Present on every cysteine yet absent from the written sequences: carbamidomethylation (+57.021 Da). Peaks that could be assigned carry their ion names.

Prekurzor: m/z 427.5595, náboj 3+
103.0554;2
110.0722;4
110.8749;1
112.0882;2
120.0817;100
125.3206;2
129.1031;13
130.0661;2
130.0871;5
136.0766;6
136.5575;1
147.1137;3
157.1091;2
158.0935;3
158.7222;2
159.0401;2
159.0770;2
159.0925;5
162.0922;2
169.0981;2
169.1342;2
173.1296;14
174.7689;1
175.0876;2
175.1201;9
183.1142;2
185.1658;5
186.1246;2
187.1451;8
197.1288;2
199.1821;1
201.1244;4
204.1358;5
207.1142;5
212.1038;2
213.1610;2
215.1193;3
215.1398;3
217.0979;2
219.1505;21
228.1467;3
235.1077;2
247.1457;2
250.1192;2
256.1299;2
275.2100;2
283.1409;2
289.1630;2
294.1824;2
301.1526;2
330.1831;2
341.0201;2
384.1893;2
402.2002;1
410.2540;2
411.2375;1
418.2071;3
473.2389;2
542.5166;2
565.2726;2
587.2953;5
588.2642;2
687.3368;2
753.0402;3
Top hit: unknown
Measured neutral mass: 1279.657 Da

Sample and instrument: This one is from Homo sapiens. Sample conditions: strain: MDA-MB-231; material: conditioned medium (secretome); health: breast cancer; time: 48 h conditioning. Proteins were proteolysed with trypsin. Acquisition was done on Q Exactive HF.